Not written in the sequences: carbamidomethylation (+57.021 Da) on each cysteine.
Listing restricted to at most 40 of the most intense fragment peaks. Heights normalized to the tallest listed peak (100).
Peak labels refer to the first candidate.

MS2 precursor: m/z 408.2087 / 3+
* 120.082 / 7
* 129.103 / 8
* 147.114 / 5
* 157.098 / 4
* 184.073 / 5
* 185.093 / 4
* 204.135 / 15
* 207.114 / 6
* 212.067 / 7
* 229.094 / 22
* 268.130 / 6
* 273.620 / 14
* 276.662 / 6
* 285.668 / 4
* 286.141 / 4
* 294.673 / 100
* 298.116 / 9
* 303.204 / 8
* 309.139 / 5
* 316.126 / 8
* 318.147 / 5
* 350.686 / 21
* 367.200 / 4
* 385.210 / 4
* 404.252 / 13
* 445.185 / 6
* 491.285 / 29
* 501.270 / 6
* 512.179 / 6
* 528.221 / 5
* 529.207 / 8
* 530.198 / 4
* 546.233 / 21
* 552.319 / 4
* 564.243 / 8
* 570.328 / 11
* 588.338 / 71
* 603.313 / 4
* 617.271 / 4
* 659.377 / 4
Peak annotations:
ion	m/z
y1+ +K	147.11
y2+ +G	204.14
y3+ +V	303.20
y4+ +T	404.25
y5+ +S	491.29
y6+ +P	588.34
y6++	294.67
y7+ +A	659.38
b2+ +NN	229.09
b3+ +S	316.13
b5+ +FT	564.24
y1-H2O+	129.10
y6-H2O+	570.33
y6-H2O++	285.67
b2-NH3+	212.07
b3-H2O+	298.12
b4-H2O+	445.19
b5-H2O+	546.23
b6-H2O+	617.27
internal-VG	157.10
internal-PS	185.09
internal-PST-H2O	268.13
internal-PST	286.14
internal-PSTV	385.21
imm(F)	120.08
Best candidate: NNSFTAPSTVGK
Certainty: secure
Elemental formula: C52H83N15O19; Precursor error: +4.3 ppm; Matched intensity: 79%; Cleavages seen: 9 of 11; Organism: Homo sapiens; Measured neutral mass: 1221.604 Da

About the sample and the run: The sample originates from Homo sapiens. Enzyme: trypsin. Fragmentation was done with HCD.